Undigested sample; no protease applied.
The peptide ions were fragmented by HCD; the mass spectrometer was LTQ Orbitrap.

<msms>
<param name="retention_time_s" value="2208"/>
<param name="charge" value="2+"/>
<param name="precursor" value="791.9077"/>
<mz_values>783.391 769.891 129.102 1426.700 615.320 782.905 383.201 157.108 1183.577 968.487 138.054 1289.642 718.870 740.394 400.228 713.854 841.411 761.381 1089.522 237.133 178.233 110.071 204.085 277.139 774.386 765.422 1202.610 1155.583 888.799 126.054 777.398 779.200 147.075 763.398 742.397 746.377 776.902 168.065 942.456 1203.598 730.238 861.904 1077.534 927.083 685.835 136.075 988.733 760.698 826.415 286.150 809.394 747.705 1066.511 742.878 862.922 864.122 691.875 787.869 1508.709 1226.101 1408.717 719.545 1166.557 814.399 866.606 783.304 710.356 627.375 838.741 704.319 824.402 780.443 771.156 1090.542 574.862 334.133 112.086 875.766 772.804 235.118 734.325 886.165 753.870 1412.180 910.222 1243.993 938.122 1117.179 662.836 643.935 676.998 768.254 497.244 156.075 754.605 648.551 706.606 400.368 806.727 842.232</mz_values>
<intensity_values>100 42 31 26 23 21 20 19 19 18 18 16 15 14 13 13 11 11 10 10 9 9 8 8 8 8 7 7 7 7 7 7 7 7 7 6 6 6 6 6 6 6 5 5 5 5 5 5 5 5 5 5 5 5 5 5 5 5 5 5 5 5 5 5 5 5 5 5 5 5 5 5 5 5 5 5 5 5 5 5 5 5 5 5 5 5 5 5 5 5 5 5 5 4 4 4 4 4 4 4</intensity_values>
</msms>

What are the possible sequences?
RHSIFTPETNPRAG, probability 99%

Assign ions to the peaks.
783.391 [prec-17^2], 1426.700 [y13], 615.320 [y6], 782.905 [prec-18^2], 383.201 [y4-17], 1183.577 [b10], 968.487 [b8], 1289.642 [y12], 718.870 [b12^2], 400.228 [y4], 713.854 [y13^2], 841.411 [y8], 1089.522 [y10], 110.071 [imm. H], 277.139 [b2-17], 1202.610 [y11], 1155.583 [a10], 147.075 [y2], 742.397 [b6], 942.456 [y9], 286.150 [y3-17], 1166.557 [b10-17], 710.356 [b12-17^2], 112.086 [imm. R-17], 497.244 [y5-17]